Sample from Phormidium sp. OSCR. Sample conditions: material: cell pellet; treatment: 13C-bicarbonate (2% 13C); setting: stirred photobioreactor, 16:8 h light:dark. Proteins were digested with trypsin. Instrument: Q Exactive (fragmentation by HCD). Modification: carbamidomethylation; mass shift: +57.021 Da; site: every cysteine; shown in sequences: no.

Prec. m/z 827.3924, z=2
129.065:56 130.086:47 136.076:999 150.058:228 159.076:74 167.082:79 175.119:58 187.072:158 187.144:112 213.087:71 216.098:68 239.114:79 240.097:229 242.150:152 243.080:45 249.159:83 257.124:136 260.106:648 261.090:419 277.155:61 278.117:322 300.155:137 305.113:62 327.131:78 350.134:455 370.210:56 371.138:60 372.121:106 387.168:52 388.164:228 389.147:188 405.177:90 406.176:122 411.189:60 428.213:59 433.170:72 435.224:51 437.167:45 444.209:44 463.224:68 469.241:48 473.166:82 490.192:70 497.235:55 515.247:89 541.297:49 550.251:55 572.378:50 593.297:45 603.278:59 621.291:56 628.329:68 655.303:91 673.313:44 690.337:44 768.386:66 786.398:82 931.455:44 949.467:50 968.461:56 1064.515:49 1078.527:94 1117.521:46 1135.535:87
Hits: {"GEYLSASQLDALQQM": 0.99}
PTMs: none | Theoretical neutral mass: 1652.7716 Da | Precursor mass error: -0.8 ppm | Matched intensity: 68% | Backbone bonds with an ion: 10 of 14 | Termini: one end was not made by the enzyme
Interpreted peaks: Y immonium at 136.076, y(1) at 150.058, a(2) at 159.076, b(2) at 187.072, int SQ at 216.098, int QL at 242.150, int YL-CO at 249.159, int QQ at 257.124, y(2)-H2O at 260.106, y(2)-NH3 at 261.090, int YL at 277.155, y(2) at 278.117, int LDA at 300.155, b(3) at 350.134, int LQQ at 370.210, y(3)-H2O at 388.164, y(3)-NH3 at 389.147, y(3) at 406.176, int QLDA at 428.213, a(4) at 435.224, int SQLD at 444.209, b(4) at 463.224, b(5) at 550.251, a(6) at 593.297, b(6)-H2O at 603.278, b(6) at 621.291, b(9)-H2O at 931.455, b(9) at 949.467, b(11)-H2O at 1117.521, b(11) at 1135.535